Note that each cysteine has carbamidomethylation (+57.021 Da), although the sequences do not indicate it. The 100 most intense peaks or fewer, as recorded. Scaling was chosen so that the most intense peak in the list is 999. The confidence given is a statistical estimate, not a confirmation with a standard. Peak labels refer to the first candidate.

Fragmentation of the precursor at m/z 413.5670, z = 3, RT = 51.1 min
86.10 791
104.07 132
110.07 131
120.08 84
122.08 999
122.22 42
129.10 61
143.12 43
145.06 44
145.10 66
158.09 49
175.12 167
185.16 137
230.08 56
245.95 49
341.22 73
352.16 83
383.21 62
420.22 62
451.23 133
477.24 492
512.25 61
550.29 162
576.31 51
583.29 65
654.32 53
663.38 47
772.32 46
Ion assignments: 175.12 is y1, 420.22 is y4, 477.24 is y5, 576.31 is y6, 352.16 is b3, 451.23 is b4, 550.29 is b5, 663.38 is b6, 158.09 is y1-NH3, 145.06 is internal GS, 86.10 is immonium L/I, 110.07 is immonium H
Candidate: VHDVVLVGGSTR
ID confidence: very strong, 99%
Molecular formula: C53H91N17O17
Matched intensity: 52%
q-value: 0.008
Neutral mass: 1237.679 Da
Cleavage: one end was not made by the enzyme
Stretches of unproven order: V1-D3, G9-T11

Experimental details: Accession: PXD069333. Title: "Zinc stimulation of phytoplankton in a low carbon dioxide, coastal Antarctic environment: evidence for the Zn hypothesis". Shipboard incubation experiments with natural coastal Antarctic phytoplankton communities tested whether zinc, iron and vitamin B12 limit growth. Seawater was amended with iron, zinc, B12, combinations, or the iron chelator desferrioxamine B, and the biomass was analysed by metaproteomics to detect zinc and iron stress proteins. Sample details: organism: marine phytoplankton community (marine metagenome); material: seawater particulate biomass on GFF filter; setting: coastal Antarctic surface ocean, shipboard incubation; treatment: iron + zinc. Digestion enzyme: trypsin. The spectra were recorded on Orbitrap Fusion.